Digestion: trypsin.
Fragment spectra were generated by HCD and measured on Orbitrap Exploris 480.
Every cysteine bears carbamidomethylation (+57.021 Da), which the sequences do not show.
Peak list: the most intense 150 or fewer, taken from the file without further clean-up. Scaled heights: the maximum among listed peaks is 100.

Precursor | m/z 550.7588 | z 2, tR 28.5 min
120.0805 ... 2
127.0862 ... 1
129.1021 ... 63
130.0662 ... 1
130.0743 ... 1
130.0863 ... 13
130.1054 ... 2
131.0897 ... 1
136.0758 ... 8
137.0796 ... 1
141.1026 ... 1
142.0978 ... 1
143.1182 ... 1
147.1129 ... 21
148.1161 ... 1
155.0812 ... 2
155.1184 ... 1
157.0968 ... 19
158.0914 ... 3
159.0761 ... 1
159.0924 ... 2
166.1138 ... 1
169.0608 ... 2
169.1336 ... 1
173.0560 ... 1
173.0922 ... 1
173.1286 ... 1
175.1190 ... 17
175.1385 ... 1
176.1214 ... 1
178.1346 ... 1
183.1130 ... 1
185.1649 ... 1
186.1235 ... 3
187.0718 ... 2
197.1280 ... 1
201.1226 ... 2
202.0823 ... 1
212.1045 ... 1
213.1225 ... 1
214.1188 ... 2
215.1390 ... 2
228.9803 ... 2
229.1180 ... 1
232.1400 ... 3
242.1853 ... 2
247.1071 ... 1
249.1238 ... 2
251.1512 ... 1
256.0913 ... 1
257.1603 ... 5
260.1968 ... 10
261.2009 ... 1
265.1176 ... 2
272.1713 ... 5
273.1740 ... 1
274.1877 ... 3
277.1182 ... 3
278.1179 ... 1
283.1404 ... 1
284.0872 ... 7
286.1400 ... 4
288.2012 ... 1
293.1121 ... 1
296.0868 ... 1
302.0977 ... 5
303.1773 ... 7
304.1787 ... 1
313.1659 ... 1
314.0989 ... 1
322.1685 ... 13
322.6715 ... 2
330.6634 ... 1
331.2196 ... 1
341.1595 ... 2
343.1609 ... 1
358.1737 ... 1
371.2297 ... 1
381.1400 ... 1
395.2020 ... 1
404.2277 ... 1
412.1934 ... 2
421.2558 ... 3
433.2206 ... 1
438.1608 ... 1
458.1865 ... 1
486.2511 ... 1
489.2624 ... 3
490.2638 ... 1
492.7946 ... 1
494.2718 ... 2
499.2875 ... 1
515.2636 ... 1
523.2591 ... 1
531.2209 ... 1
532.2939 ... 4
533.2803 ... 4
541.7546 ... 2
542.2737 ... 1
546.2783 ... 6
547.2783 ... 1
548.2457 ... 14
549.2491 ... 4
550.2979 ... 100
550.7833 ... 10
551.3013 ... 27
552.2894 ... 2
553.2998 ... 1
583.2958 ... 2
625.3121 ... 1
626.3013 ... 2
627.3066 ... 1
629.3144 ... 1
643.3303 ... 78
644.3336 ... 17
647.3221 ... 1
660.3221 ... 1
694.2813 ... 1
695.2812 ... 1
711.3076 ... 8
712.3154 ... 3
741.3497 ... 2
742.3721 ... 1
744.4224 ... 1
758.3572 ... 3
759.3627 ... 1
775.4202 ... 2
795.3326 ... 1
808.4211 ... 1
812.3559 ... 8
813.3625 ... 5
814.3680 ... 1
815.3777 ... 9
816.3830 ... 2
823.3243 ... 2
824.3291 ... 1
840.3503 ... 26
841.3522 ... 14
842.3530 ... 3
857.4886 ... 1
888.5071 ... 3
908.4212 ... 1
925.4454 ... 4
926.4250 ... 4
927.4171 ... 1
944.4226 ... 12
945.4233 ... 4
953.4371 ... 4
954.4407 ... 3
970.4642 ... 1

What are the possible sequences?
* GVEGDPGWAGR [99%]

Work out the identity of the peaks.
127.0862	int PG-CO
129.1021	a2
155.0812	int PG
157.0968	b2
158.0914	y1-NH3
159.0761	int EG-CO
159.0924	Imm-W
169.0608	int EG-H2O
173.0560	int GD
175.1190	y1
176.1214	y1 isotope
187.0718	int EG
201.1226	int VE-CO
229.1180	int VE
232.1400	y2
284.0872	int EGD-H2O
286.1400	b3
302.0977	int EGD
303.1773	y3
304.1787	y3 isotope
322.1685	y6^2
322.6715	y6^2 isotope
341.1595	int PGW
343.1609	b4
458.1865	b5
541.7546	precursor-H2O^2
546.2783	y5
547.2783	y5 isotope
626.3013	y6-NH3
627.3066	y6-NH3 isotope
643.3303	y6
644.3336	y6 isotope
758.3572	y7
759.3627	y7 isotope
815.3777	y8
816.3830	y8 isotope
944.4226	y9
945.4233	y9 isotope

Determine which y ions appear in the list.
y1, y2, y3, y5, y6, y7, y8 and y9.

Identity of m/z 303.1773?
For m/z 303.1773, the assignment is y3: the last 3 residues (AGR), charge 1+.